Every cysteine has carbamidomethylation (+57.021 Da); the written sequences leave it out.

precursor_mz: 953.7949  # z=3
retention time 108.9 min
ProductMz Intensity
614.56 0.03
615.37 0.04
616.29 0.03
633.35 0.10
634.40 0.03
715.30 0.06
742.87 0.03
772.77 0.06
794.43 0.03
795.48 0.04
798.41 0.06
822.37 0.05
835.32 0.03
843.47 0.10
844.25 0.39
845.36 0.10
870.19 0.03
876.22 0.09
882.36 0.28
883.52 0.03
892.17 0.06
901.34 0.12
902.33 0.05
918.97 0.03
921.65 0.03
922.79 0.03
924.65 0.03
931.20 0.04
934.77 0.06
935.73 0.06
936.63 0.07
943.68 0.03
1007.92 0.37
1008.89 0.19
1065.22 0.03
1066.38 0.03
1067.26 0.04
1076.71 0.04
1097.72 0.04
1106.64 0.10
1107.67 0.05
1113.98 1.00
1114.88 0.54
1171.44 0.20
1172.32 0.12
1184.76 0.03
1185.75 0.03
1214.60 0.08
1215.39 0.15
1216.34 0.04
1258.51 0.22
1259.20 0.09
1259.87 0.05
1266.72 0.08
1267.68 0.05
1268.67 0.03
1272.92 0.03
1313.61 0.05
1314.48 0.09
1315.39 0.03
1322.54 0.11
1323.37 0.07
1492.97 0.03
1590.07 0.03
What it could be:
  SQQSSDPDPN(deam)CVDRPVEGYLAVAVVR | moderate
Precursor neutral mass: 2858.363 Da
Peak annotations: y_20++ at 1113.98, y_18++ at 1007.92, y_24+++ at 882.36, y_23++ at 1258.51, y_21++ at 1171.44, y_22++ at 1215.39, y_24++ at 1322.54, b_6 at 633.35, y_24-H2O+++ at 876.22, y_10 at 1076.71, b_6 isotope at 634.40, b_14++ at 794.43, y_12 at 1272.92, y_6 at 614.56

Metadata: The sample is from Homo sapiens. The sample: material: carotid atherosclerotic plaque tissue; clinical group: carotid atherosclerosis; method: SDS-PAGE in-gel tryptic digest, label-free LC-MS/MS; fraction: gel band 6. Proteolysis was carried out with trypsin. Fragmentation | CID. The fragment scans are low resolution (about ±0.5 m/z).